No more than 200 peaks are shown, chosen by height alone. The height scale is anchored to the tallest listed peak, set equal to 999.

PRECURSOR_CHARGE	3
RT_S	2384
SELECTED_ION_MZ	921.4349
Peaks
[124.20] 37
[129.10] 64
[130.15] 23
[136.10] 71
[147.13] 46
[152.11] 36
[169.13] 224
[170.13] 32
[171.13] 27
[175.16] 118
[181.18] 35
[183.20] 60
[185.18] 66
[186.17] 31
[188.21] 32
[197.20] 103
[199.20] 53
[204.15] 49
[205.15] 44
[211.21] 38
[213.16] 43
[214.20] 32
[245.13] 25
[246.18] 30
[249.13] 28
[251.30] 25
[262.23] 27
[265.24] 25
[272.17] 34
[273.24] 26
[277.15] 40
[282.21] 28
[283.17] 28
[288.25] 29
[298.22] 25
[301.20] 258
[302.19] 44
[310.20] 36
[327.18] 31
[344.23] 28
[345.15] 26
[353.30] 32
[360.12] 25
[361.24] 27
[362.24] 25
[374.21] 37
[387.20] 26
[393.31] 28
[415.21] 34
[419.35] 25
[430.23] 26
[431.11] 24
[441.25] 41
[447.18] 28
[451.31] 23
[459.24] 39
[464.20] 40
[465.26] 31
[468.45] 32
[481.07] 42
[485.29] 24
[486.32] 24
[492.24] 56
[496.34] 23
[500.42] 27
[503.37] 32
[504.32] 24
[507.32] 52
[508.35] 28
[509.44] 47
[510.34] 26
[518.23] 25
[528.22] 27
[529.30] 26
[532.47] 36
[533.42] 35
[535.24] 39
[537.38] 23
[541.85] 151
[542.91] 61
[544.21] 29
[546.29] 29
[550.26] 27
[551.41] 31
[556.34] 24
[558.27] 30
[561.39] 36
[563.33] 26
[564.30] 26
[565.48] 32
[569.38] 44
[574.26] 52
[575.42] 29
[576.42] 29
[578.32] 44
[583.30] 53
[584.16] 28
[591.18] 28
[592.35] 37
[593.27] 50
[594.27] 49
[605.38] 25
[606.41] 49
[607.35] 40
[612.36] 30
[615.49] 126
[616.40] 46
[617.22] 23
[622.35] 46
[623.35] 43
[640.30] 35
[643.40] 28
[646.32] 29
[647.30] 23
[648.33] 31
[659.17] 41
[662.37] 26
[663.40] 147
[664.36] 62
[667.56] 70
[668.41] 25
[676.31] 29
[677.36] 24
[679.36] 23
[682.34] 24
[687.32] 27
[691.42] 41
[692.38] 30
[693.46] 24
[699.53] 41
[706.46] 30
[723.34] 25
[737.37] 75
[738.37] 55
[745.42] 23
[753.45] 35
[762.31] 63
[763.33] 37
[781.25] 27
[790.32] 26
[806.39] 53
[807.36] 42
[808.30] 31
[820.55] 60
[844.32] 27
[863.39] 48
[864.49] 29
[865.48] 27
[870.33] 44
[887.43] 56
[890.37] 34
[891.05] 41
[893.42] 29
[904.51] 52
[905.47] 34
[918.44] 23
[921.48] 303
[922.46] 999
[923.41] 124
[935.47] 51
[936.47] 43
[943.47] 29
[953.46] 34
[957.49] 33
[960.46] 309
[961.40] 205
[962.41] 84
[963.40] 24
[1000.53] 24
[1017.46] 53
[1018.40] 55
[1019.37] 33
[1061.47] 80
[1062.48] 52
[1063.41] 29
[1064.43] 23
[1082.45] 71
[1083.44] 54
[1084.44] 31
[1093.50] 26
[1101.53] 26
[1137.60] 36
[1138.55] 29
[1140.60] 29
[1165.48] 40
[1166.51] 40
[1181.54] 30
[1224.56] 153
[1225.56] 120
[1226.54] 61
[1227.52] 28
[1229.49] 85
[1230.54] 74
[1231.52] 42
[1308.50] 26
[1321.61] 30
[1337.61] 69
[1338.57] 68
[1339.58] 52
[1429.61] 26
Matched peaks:
* 960.46 = y9
* 961.40 = y9+i
* 1224.56 = y11
* 541.85 = b9^2
* 663.40 = y6
* 615.49 = b10^2
* 1225.56 = y11+i
* 175.16 = y1
* 1229.49 = b10
* 1061.47 = y10
* 1230.54 = b10+i
* 1082.45 = b9
* 136.10 = immonium Y
* 1337.61 = y12
* 1338.57 = y12+i
* 185.18 = a2
* 762.31 = y7
* 664.36 = y6+i
* 1083.44 = b9+i
* 806.39 = b7
* 1062.48 = y10+i
* 935.47 = b8
* 863.39 = y8
* 578.32 = b5
* 213.16 = b2
* 691.42 = b6
* 441.25 = b4
* 464.20 = y3
* 535.24 = y4
* 763.33 = y7+i
* 310.20 = b3-NH3
* 327.18 = b3
* 864.49 = y8+i
* 447.18 = y3-NH3
* 518.23 = y4-NH3
* 918.44 = b8-NH3
Proposed peptides:
* LVNNHLDEM(ox)M(ox)PVIYTPTVGAAC(cam)ER [very strong, 99%]
Precursor mass error: -1.6 ppm; Explained intensity: 27%; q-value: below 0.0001; Taxon: Escherichia coli

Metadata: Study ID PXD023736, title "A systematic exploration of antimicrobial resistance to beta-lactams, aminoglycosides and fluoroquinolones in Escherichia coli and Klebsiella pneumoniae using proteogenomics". The specimen is from Escherichia coli. Digestion of the proteins employed trypsin. Which instrument and fragmentation? Orbitrap Fusion Lumos and HCD. Low-resolution MS/MS; allow 0.5 m/z on fragment masses.